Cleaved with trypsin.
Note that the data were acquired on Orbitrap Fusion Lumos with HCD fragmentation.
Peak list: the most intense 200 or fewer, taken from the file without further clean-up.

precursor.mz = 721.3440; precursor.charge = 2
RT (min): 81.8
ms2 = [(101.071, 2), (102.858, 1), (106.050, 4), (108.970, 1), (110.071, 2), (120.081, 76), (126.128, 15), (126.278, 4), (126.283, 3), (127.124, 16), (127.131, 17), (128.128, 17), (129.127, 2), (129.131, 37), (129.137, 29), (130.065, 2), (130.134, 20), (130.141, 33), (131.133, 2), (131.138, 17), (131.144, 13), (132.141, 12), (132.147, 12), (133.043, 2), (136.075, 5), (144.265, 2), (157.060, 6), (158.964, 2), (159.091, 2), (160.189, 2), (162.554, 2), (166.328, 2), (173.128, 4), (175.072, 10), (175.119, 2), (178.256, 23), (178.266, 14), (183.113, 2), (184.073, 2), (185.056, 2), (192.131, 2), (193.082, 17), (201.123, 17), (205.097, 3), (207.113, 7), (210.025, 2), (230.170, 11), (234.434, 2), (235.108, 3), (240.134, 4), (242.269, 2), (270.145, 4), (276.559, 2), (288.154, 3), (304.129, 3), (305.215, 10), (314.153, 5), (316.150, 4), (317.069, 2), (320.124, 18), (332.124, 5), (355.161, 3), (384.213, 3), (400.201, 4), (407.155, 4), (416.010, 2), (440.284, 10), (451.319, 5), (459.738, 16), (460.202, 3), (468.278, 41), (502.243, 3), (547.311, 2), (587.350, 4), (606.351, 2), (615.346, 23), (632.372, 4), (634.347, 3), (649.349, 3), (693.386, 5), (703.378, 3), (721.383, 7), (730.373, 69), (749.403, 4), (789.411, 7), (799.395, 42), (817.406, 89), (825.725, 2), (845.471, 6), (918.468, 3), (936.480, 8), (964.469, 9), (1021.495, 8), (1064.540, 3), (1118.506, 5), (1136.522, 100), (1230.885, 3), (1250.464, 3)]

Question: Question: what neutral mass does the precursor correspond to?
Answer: Taking the proton mass 1.00728 off the m/z and then multiplying by 2 gives 1440.673 Da.

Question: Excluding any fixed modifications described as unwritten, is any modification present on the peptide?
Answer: Yes. The peptide carries the following: a TMTpro tag on the N-terminus.

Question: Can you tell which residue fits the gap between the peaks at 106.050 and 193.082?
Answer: The interval measures 87.032 and matches serine (S), residue mass 87.032.

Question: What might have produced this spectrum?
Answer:
1. [TMTpro]-YFDSFGDLSS (99%)

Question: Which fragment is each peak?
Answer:
y1: 106.050
imm(F): 120.081
reporter ion: 126.128
reporter ion: 127.124
reporter ion: 127.131
reporter ion: 128.128
reporter ion: 129.127
reporter ion: 129.131
reporter ion: 129.137
reporter ion: 130.134
reporter ion: 130.141
reporter ion: 131.133
reporter ion: 131.138
reporter ion: 131.144
reporter ion: 132.141
reporter ion: 132.147
imm(Y): 136.075
int(LS-CO): 173.128
y2-H2O: 175.072
int(LS-H2O): 183.113
y2: 193.082
int(LS): 201.123
int(FG): 205.097
int(SF-CO): 207.113
int(SF): 235.108
y3-H2O: 288.154
whole tag: 305.215
int(DLS): 316.150
int(FGD): 320.124
int(DSFG): 407.155
a1: 440.284
y5-H2O: 460.202
b1: 468.278
a2: 587.350
b2: 615.346
b3: 730.373
a4: 789.411
b4-H2O: 799.395
b4: 817.406
a5: 936.480
b5: 964.469
b6: 1021.495
b7-H2O: 1118.506
b7: 1136.522

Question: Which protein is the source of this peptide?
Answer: Hemoglobin subunit beta-2 (Hbb-b2, P02089), residues 42 to 51; it is shared, with other genes numbering 6.

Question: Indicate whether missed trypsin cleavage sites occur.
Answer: No missed cleavages.

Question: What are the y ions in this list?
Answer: y1 and y2.